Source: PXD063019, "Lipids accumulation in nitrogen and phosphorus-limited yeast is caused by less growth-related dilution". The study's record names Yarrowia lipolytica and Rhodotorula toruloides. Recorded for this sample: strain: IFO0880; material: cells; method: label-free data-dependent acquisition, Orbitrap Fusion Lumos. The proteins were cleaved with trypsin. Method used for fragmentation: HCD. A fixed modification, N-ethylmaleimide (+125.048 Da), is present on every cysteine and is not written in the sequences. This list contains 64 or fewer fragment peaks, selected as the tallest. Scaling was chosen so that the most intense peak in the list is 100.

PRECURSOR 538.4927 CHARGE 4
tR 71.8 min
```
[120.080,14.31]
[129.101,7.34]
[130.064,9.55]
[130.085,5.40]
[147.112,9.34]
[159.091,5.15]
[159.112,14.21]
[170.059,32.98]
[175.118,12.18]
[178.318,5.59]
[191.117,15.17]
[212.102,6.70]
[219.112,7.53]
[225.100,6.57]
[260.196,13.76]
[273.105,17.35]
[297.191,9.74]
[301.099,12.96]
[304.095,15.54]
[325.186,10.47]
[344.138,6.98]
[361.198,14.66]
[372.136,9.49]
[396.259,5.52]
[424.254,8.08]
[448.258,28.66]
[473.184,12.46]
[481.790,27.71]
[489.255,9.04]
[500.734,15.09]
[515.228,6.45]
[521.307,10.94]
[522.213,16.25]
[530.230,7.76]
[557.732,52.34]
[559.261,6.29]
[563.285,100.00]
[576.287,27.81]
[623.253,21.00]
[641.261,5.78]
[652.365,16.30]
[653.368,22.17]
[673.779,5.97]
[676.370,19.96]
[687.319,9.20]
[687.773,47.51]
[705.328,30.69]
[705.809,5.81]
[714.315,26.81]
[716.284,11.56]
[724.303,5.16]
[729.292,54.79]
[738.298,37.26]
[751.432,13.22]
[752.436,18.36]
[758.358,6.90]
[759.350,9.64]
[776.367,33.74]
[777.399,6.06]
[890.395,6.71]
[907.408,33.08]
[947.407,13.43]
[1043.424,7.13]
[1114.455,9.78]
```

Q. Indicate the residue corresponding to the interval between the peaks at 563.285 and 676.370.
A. Observed 113.085, residue mass 113.084, matched to leucine or isoleucine (L/I).

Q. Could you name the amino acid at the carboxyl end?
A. It is lysine (K).

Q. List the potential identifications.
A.
#1 AFEEHYHEAMETIDGMLK (0.99)

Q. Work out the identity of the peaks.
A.
y1 +K 147.112
y2 +L 260.196
y4 +GM 448.258
y5 +D 563.285
y6 +I 676.370
b2 +AF 219.112
b8 1043.424
b8++ 522.213
b9 +A 1114.455
b9++ 557.732
b10++ +M 623.253
b11++ +E 687.773
b12++ +T 738.298
b13+++ +I 530.230
y1-H2O 129.101
y1-NH3 130.085
b12-H2O++ 729.292
a2 191.117
int(DGM) 304.095
immonium F 120.080

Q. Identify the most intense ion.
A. It is y5 at m/z 563.285: the last 5 residues (DGMLK), charge 1+.